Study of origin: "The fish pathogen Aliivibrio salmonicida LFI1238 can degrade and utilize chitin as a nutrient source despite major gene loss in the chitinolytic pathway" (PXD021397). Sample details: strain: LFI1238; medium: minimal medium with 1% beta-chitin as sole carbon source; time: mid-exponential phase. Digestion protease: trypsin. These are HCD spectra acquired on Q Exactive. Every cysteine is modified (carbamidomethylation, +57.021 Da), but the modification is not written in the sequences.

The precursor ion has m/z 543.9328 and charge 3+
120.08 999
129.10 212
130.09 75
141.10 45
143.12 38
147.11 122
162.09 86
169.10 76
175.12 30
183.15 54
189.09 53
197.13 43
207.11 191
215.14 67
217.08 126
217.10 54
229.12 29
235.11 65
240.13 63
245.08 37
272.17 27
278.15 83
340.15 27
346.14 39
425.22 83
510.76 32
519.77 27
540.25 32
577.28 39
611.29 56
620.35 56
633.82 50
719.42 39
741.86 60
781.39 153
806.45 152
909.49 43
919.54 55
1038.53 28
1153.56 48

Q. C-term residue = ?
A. Lysine, i.e. K.

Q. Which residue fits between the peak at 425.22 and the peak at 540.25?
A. The spacing of 115.03 matches aspartate (D), whose residue mass is 115.03.

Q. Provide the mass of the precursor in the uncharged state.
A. The expression (m/z − 1.00728) × 3 evaluates to 1628.777 Da.

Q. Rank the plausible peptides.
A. FSEIDEKGLADFMK (prob. 99%)

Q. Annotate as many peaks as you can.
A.
- 120.08: F immonium
- 129.10: y1-H2O+
- 130.09: y1-NH3+
- 147.11: y1+
- 189.09: SE-CO internal
- 207.11: a2+
- 217.08: SE internal
- 217.10: b2-H2O+
- 229.12: ID internal
- 235.11: b2+
- 245.08: DE internal
- 278.15: y2+
- 346.14: b3-H2O+
- 425.22: y3+
- 510.76: y9-H2O++
- 519.77: y9++
- 540.25: y4+
- 577.28: y10++
- 611.29: y5+
- 633.82: y11++
- 741.86: y13++
- 781.39: y7+
- 909.49: y8+
- 1038.53: y9+
- 1153.56: y10+
Probably mixed in: APISVANFIR (2+, m/z 544.32): b2+ 169.10, y1+ 175.12, y5+ 620.35, y6+ 719.42, y7+ 806.45, y8+ 919.54